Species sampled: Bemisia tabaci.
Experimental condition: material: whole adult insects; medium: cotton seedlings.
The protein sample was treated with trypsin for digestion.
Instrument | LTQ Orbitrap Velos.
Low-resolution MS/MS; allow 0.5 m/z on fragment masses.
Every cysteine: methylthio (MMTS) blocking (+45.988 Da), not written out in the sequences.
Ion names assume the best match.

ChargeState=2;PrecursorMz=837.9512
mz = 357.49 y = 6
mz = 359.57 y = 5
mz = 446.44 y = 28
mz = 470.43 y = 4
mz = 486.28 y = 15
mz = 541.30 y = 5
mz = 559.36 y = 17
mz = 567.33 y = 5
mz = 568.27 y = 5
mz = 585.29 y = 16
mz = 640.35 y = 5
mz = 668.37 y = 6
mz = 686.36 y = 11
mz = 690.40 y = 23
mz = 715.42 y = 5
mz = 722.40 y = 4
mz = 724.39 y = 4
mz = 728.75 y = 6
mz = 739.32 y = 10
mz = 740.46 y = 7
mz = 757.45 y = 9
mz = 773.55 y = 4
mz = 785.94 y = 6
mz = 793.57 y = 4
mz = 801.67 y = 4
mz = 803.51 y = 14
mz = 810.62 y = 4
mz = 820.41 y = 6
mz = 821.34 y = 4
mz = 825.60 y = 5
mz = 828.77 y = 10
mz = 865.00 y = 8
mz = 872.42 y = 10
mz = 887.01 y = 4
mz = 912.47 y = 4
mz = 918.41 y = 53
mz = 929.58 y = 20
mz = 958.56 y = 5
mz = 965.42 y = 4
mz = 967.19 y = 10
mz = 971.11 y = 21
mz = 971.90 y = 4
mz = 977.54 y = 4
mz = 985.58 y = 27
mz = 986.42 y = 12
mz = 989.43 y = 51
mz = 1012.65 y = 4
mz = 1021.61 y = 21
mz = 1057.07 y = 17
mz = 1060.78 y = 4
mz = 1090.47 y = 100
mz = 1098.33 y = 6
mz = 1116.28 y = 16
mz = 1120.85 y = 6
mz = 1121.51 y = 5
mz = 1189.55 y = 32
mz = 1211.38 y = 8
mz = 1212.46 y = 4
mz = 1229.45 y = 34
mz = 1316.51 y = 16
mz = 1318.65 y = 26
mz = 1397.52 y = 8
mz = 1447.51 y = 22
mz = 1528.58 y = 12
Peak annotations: 446.44 is y4, 559.36 is y5, 690.40 is y6, 803.51 is y7, 918.41 is y8, 989.43 is y9, 1090.47 is y10, 1189.55 is y11, 1318.65 is y12, 1447.51 is y13, 724.39 is y13^2+, 585.29 is b5, 686.36 is b6, 757.45 is b7, 872.42 is b8, 985.58 is b9, 1116.28 is b10, 1229.45 is b11, 1316.51 is b12, 1528.58 is b14, 541.30 is y5-18, 567.33 is b5-18, 668.37 is b6-18, 739.32 is b7-18, 967.19 is b9-18, 1098.33 is b10-18, 1211.38 is b11-18, 1397.52 is b13-18, 486.28 is b4 or y9-18^2+, 828.77 is precursor-18^2+, 986.42 is b9 isotope
Best hit: NLEEVTADLMLSVLK - 0.99
PTMs: none
Chemical formula: C73H127N17O25S
Monoisotopic mass: 1673.8910 Da
Precursor mass error: -1.9 ppm
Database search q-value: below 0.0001
Source protein: Uncharacterized protein (BEMITA_LOCUS9000, A0A9P0ACJ9)
Taxon: Bemisia tabaci
Residues the ladder does not order: N1-L2, V13-L14